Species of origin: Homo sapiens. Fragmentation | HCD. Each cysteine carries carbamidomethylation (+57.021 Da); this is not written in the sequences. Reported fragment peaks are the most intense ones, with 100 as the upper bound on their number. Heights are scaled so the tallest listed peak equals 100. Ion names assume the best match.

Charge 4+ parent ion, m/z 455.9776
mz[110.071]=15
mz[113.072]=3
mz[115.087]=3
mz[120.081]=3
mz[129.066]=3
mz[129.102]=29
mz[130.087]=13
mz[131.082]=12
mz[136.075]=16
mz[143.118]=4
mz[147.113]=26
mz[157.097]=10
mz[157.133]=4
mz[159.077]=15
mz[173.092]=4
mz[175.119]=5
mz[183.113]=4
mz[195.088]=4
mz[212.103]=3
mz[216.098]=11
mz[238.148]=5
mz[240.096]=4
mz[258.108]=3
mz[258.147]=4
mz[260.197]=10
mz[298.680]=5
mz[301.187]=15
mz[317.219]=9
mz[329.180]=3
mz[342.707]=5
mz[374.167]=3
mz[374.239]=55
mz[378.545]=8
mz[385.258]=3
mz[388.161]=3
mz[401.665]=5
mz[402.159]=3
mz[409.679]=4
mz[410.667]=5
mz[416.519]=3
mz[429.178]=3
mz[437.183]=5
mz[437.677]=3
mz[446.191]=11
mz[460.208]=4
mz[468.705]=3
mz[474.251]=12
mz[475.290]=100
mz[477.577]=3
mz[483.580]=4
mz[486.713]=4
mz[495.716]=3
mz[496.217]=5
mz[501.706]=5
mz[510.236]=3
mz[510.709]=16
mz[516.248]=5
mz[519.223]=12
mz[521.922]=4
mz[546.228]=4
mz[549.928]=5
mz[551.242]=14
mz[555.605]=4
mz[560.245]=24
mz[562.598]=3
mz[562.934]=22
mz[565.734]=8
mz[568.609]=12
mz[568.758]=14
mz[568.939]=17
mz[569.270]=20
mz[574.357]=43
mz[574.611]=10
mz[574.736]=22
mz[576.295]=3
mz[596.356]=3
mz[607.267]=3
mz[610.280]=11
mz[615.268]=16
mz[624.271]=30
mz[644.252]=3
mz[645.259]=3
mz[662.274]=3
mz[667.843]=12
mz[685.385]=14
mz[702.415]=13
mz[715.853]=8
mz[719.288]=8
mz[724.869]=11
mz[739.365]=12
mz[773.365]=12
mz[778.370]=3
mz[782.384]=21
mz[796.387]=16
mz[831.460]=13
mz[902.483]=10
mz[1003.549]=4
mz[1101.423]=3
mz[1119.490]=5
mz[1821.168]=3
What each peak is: [(147.113, "y1+"), (260.197, "y2+"), (317.219, "y3+"), (374.239, "y4+"), (475.290, "y5+"), (238.148, "y5++"), (574.357, "y6+"), (702.415, "y7+"), (831.460, "y8+"), (902.483, "y9+"), (1003.549, "y10+"), (667.843, "y13++"), (724.869, "y14++"), (483.580, "y14+++"), (782.384, "y15++"), (521.922, "y15+++"), (555.605, "y16+++"), (574.611, "y17+++"), (157.097, "b2+"), (258.147, "b3+"), (624.271, "b6+"), (409.679, "b8++"), (460.208, "b9++"), (495.716, "b10++"), (1119.490, "b11+"), (560.245, "b11++"), (416.519, "b12+++"), (130.087, "y1-NH3+"), (685.385, "y7-NH3+"), (342.707, "y7-H2O++"), (715.853, "y14-H2O++"), (773.365, "y15-H2O++"), (486.713, "b10-H2O++"), (551.242, "b11-H2O++"), (615.268, "b12-H2O++"), (129.102, "a2+"), (131.082, "internal GT-CO"), (159.077, "internal GT"), (173.092, "internal TA"), (195.088, "internal HG"), (216.098, "internal TGG"), (240.096, "internal EQ-H2O"), (258.108, "internal EQ"), (329.180, "internal QVT"), (446.191, "internal NHGH"), (110.071, "immonium H")]
Call: VGTN[Deamidated]NHGHTAEQVTGGIK
Certainty: strong
Other contenders: VGTNN[Deamidated]HGHTAEQVTGGIK (very weak)
Theoretical neutral mass: 1819.8813 Da
Bonds covered: 16 of 17
Protein: Platelet-activating factor acetylhydrolase IB subunit alpha1 (PAFAH1B3, Q15102)
Protein positions: 101-118
Protein's organism: Homo sapiens
Neutral mass: 1819.881 Da